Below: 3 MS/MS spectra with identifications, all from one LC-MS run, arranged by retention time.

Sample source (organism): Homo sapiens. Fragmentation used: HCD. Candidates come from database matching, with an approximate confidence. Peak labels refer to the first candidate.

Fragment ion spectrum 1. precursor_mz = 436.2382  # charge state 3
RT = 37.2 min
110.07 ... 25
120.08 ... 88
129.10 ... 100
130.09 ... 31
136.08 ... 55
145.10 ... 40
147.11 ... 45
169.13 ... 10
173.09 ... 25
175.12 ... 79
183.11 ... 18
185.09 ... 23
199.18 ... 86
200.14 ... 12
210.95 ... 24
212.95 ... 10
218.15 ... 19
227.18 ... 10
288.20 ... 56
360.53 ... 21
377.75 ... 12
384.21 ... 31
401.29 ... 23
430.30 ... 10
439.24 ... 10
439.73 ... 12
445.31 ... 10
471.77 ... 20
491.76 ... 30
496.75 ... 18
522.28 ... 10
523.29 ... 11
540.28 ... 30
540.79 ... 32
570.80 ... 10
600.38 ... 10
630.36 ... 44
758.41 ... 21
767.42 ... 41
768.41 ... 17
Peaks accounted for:
m/z 175.12: y1 +R
m/z 288.20: y2 +I
m/z 401.29: y3 +I
m/z 630.36: y5 +ND
m/z 767.42: y6 +H
m/z 384.21: y6^2
m/z 491.76: y8^2 +SQ
m/z 540.28: y9^2 +P
m/z 360.53: y9^3
m/z 227.18: b2 +LL
m/z 439.24: y7-18^2
m/z 439.73: y7-17^2
m/z 199.18: a2
m/z 185.09: int(PS)
m/z 110.07: imm(H)
m/z 540.79: y9^2 iso1
Putative IDs:
#1 LLPSQHNDIIR picked at isotope +1	85%
Protein: Neutral alpha-glucosidase AB (GANAB, Q14697)

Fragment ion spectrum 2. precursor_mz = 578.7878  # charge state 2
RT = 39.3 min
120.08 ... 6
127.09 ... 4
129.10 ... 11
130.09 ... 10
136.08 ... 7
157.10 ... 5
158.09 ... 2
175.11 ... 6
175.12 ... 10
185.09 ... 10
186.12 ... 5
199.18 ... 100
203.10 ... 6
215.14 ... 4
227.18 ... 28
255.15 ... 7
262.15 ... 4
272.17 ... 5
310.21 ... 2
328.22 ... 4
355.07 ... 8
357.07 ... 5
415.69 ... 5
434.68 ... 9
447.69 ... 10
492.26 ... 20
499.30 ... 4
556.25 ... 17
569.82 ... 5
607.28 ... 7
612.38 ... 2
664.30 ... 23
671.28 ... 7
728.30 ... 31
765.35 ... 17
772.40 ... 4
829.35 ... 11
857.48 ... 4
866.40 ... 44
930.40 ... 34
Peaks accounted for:
m/z 175.12: y1 +R
m/z 262.15: y2 +S
m/z 556.25: y4 +FM(ox)
m/z 671.28: y5 +D
m/z 728.30: y6 +G
m/z 829.35: y7 +T
m/z 930.40: y8 +T
m/z 227.18: b2 +LI
m/z 328.22: b3 +T
m/z 158.09: y1-17
m/z 492.26: y4-64
m/z 607.28: y5-64
m/z 664.30: y6-64
m/z 765.35: y7-64
m/z 866.40: y8-64
m/z 310.21: b3-18
m/z 199.18: a2
m/z 175.11: int(TT-28)
m/z 185.09: int(TT-18)
m/z 203.10: int(TT)
m/z 215.14: int(IT)
m/z 120.08: imm(F)
Putative IDs:
#1 LITTGDFM(ox)SR	99%
Protein: Transcription initiation factor IIB (GTF2B, Q00403)

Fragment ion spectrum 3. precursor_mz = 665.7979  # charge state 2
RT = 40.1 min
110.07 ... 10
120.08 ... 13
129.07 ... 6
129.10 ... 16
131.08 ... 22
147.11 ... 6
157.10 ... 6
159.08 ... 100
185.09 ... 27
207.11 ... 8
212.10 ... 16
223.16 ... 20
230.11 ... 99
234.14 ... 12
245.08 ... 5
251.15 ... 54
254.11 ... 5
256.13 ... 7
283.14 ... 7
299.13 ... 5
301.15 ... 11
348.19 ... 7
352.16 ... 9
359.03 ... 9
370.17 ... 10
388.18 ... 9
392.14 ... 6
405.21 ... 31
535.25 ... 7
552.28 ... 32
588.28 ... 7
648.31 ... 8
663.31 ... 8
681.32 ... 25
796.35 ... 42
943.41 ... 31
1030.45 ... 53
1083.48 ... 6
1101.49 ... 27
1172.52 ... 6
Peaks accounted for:
m/z 147.11: y1 +K
m/z 234.14: y2 +S
m/z 348.19: y3 +N
m/z 405.21: y4 +G
m/z 552.28: y5 +F
m/z 681.32: y6 +E
m/z 796.35: y7 +D
m/z 943.41: y8 +F
m/z 1030.45: y9 +S
m/z 1101.49: y10 +A
m/z 1172.52: y11 +A
m/z 159.08: b2 +TG
m/z 230.11: b3 +A
m/z 301.15: b4 +A
m/z 388.18: b5 +S
m/z 535.25: b6 +F
m/z 129.10: y1-18
m/z 663.31: y6-18
m/z 1083.48: y10-18
m/z 212.10: b3-18
m/z 283.14: b4-18
m/z 370.17: b5-18
m/z 131.08: a2
m/z 129.07: int(GA)
m/z 245.08: int(DE)
m/z 392.14: int(FDE)
m/z 120.08: imm(F)
Putative IDs:
#1 TGAASFDEFGNSK	99%
Protein: Transcription initiation factor IIB (GTF2B, Q00403)